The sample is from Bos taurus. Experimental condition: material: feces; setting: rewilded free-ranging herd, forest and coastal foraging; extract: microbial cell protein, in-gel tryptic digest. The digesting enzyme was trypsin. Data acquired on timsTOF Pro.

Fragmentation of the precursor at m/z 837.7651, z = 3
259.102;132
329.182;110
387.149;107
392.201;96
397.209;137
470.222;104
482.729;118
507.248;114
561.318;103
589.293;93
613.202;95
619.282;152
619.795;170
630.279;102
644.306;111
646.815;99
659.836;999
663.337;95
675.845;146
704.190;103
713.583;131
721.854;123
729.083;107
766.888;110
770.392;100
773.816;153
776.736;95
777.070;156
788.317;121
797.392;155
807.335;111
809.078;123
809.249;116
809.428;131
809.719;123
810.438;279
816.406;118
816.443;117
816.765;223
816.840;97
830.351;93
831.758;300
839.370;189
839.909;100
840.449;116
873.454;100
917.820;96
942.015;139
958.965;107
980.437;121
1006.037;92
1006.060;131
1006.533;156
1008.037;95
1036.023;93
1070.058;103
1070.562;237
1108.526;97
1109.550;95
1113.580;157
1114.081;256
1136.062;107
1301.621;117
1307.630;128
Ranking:
  SPTSQEVM[Oxidation]FLTIQVKGPTQEFK, probability 0.60
  something unlisted, probability 0.40
Observed mass: 2510.273 Da
Annotated peaks:
* 831.76 = p-H2O+++
* 1114.08 = y19++ 13C
* 1070.56 = y18++ 13C
* 1113.58 = y19++
* 1006.53 = y17++ 13C
* 1070.06 = y18++
* 630.28 = b6
* 873.45 = b16-NH3++
* 1109.55 = b20++
* 1036.02 = b19-H2O++
* 1006.04 = y17++